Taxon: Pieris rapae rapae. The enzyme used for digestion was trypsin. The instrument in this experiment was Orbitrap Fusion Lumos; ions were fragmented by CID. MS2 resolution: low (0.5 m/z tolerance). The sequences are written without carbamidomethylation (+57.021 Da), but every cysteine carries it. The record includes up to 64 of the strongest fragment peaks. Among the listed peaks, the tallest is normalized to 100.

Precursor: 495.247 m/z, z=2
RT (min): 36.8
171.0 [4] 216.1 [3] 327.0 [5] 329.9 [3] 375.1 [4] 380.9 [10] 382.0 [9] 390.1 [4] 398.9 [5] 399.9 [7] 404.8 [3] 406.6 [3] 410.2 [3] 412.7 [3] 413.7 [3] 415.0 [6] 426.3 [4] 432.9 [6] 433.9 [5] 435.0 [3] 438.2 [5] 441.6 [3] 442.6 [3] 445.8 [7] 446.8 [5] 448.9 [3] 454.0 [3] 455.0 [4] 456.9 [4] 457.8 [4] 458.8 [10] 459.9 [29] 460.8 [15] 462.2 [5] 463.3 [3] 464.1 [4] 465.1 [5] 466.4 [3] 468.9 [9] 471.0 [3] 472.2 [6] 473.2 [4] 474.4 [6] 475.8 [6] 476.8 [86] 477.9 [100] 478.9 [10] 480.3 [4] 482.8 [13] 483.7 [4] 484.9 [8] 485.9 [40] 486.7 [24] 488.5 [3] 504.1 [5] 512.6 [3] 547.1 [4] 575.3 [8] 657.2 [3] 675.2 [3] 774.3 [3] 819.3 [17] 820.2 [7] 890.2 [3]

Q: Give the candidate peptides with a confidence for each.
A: VADEAELSR (fairly confident)

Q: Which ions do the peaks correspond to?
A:
b2: 171.0
y3: 375.1
b4: 415.0
parent-H2O 2+: 485.9
y4: 504.1
y5: 575.3
y7: 819.3
y7 isotope: 820.2
y8: 890.2

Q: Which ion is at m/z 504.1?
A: Ion: y4. m/z: 504.1. Corresponds to the last 4 residues (ELSR), charge 1+.

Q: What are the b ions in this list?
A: b2 and b4.

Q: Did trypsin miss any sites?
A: No site was missed.

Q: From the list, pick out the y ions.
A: y3, y4, y5, y7 and y8.